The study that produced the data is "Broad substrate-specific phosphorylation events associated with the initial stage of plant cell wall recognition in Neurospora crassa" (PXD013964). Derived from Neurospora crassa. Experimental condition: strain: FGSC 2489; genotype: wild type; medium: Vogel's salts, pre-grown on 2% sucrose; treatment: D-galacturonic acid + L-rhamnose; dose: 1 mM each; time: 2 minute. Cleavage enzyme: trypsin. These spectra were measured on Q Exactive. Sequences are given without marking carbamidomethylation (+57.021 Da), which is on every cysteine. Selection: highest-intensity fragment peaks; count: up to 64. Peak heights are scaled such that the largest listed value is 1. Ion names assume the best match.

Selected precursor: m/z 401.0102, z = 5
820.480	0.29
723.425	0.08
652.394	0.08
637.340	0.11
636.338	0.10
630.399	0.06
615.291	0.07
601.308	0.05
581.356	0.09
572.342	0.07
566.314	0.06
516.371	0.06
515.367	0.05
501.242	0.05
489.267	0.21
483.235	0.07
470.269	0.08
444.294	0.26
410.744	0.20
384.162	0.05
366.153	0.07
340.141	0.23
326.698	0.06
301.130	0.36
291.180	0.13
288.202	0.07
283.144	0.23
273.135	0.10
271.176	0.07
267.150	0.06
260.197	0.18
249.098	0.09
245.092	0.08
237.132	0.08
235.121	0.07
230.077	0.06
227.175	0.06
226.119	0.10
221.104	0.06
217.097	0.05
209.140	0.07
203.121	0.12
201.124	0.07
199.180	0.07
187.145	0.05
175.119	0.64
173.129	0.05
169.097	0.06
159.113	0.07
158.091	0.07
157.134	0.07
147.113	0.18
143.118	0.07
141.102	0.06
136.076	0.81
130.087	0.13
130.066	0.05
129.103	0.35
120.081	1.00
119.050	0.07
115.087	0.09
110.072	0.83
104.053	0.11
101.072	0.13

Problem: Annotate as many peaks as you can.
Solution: 175.119 is y1, 288.202 is y2, 444.294 is y4, 581.356 is y5, 291.180 is y5++, 652.394 is y6, 326.698 is y6++, 723.425 is y7, 820.480 is y8, 410.744 is y8++, 301.130 is b2, 501.242 is b4, 615.291 is b5, 158.091 is y1-NH3, 271.176 is y2-NH3, 384.162 is b3-H2O, 483.235 is b4-H2O, 273.135 is a2, 141.102 is int(PA-CO), 169.097 is int(PA), 173.129 is int(TV-CO), 201.124 is int(TV), 226.119 is int(PQ), 235.121 is int(HP), 101.072 is immonium Q, 110.072 is immonium H, 120.081 is immonium F, 136.076 is immonium Y

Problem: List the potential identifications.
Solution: HYTVNFGPQHPAAHGVLR
Conf.: 99%
Other contenders: none found

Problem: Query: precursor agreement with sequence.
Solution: The error is +0.9 ppm, given a calculated m/z of 401.0099.

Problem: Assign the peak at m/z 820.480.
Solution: The peak at m/z 820.480 belongs to y8, i.e. the last 8 residues (PAAHGVLR), charge 1+.